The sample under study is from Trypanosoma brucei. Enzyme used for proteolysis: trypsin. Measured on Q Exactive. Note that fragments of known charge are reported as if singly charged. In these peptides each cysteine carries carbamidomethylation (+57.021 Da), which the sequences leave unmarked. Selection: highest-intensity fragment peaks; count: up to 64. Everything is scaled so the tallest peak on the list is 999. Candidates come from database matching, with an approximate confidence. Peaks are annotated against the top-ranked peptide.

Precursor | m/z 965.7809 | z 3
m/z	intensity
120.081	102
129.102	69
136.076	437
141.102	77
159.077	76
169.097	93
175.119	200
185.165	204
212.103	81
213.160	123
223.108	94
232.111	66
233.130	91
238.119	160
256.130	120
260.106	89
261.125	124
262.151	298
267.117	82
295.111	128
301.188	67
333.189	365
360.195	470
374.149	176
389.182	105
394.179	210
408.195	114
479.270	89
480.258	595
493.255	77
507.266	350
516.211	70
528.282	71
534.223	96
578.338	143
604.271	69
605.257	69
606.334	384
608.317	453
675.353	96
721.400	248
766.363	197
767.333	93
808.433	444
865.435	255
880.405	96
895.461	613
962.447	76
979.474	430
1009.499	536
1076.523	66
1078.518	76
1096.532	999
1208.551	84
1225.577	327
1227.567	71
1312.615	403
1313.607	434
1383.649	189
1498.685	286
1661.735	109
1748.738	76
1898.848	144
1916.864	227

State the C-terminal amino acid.
R = arginine.

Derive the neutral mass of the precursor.
From (m/z − 1.00728) × 3 we get 2894.321 Da.

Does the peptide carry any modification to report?
Yes. On the peptide: oxidation on M3 and deamidation on N13.

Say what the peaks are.
120.08 is imm. F | 136.08 is imm. Y | 141.10 is internal PA-CO | 159.08 is internal AS | 169.10 is internal PA | 175.12 is y1 | 185.17 is a2 | 212.10 is internal NP | 213.16 is b2 | 232.11 is internal VC-CO | 238.12 is internal PAS-H2O | 256.13 is internal PAS | 260.11 is internal VC | 261.13 is internal LM[+15.9949] | 262.15 is y2 | 267.12 is internal M[+15.9949]F-CO | 295.11 is internal M[+15.9949]F | 333.19 is y3 | 360.20 is b3 | 374.15 is internal CVN | 394.18 is internal M[+15.9949]FV | 408.20 is internal LM[+15.9949]F | 479.27 is a4 | 480.26 is y4 | 507.27 is b4 | 534.22 is internal PASYN[+0.9840] | 578.34 is a5 | 605.26 is internal PASYN[+0.9840]A | 606.33 is b5 | 608.32 is y5 | 721.40 is y6 | 766.36 is b6 | 808.43 is y7 | 865.44 is b7 | 895.46 is y8 | 962.45 is b8-NH3 | 979.47 is b8 | 1009.50 is y9 | 1076.52 is b9 | 1078.52 is y10-H2O | 1096.53 is y10 | 1208.55 is y11-NH3 | 1225.58 is y11 | 1312.62 is y12 | 1313.61 is y12 iso1 | 1383.65 is y13 | 1498.69 is y14 | 1661.74 is y15 | 1898.85 is y18-H2O | 1916.86 is y18

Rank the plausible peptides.
VLM[+15.9949]FVCVNPASYN[+0.9840]ASESNSSLQFASR
Est. probability: 98%

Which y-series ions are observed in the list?
y1, y2, y3, y4, y5, y6, y7, y8, y9, y10, y11, y12, y13, y14, y15 and y18.

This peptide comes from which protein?
Kinesin-like protein (Tb10.61.1750, Q388B7), residues 782 to 807.

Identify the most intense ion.
That's y10 at m/z 1096.532, in other words the last 10 residues (SNSSLQFASR), charge 1+.